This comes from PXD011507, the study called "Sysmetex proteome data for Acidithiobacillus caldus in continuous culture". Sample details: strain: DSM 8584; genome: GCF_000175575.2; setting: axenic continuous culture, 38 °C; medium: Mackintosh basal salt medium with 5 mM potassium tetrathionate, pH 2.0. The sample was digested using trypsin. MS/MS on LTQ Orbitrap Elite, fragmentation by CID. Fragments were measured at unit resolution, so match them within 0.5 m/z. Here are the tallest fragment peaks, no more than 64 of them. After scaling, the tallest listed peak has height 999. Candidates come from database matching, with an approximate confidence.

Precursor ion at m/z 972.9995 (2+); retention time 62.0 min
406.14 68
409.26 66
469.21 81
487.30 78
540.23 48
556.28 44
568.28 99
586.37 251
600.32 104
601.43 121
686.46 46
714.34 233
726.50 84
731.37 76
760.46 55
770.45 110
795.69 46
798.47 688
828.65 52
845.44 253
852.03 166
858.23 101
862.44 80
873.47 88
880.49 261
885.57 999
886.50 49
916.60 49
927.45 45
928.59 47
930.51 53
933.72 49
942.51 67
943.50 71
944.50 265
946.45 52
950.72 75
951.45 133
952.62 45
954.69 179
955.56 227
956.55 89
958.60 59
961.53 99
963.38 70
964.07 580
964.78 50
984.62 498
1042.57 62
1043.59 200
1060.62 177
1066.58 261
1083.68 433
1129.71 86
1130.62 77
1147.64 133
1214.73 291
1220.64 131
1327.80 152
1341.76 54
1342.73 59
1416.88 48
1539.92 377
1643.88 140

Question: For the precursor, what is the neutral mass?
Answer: A neutral mass of 1943.984 Da follows from (m/z − 1.00728) × 2.

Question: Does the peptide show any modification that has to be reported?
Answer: No modifications to list.

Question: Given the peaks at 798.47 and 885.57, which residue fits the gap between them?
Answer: Observed 87.10, residue mass 87.03, matched to serine (S).

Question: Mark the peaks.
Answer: 487.30 is y5, 586.37 is y6, 798.47 is y8, 885.57 is y9, 984.62 is y10, 1083.68 is y11, 1214.73 is y12, 1327.80 is y13, 1539.92 is y15, 770.45 is y15²⁺, 852.03 is y16²⁺, 406.14 is b3, 731.37 is b6, 862.44 is b7, 961.53 is b8, 1060.62 is b9, 1147.64 is b10, 1066.58 is y11-NH3, 600.32 is b5-H2O, 601.43 is b5-NH3, 714.34 is b6-NH3, 845.44 is b7-NH3, 943.50 is b8-H2O, 944.50 is b8-NH3, 1042.57 is b9-H2O, 1043.59 is b9-NH3, 1341.76 is b12-H2O, 1342.73 is b12-NH3, 1643.88 is a16, 964.07 is parent-H2O²⁺, 886.50 is y9 isotope

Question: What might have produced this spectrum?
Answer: QNYPDLMVVSPDVGGVVR
Reliability: 99%
Close rivals: nothing close

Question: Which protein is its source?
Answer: Ribose-phosphate pyrophosphokinase (prs, A0A1E7YJR3), residues 160 to 177.